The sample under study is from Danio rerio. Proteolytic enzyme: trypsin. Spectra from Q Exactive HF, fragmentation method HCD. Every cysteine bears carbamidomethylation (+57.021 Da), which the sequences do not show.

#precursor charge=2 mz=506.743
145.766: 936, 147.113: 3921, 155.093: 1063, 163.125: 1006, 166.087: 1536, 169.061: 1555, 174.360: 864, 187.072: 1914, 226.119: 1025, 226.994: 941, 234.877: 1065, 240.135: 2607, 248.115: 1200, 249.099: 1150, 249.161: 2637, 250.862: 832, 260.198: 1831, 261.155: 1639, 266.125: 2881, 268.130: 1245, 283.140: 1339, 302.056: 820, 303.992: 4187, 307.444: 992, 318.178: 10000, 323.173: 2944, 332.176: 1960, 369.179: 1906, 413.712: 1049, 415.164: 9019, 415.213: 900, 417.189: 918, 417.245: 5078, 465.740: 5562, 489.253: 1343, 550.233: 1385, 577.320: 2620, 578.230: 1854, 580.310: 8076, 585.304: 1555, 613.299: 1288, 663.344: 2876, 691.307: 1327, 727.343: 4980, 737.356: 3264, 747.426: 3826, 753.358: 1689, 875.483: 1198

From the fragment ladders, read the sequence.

With m/z 506.743 and charge 2+, the precursor has a neutral mass of 1011.471 Da.

In the y series, reading runs from the C-terminus and begins at water plus a proton (19.018):
y1 147.113: +128.095 = K
y2 261.155: +114.042 = N
y3 318.178: +57.023 = G
y4 417.245: +99.067 = V
y5 580.310: +163.065 = Y
y6 727.343: +147.033 = M(+15.99)
From the final y ion to the full peptide (MH+): 285.14 = a gap consistent with E + R, or V + W

Putting the steps together: [285.14]M[Oxidation]YVGNK. This is not a full sequence.

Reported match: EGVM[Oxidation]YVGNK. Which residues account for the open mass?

EGV accounts for the 285.14 gap (calc. 285.132).
Calculated mass 1011.470 Da; observed 1011.471 Da.

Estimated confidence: 99%
Peak assignments: 147.113 y1, 169.061 b2-H2O, 187.072 b2, 261.155 y2, 268.130 b3-H2O, 318.178 y3, 369.179 b4-CH4SO, 413.712 y7++, 415.164 b4-H2O, 417.245 y4, 578.230 b5-H2O, 580.310 y5, 663.344 y6-CH4SO, 727.343 y6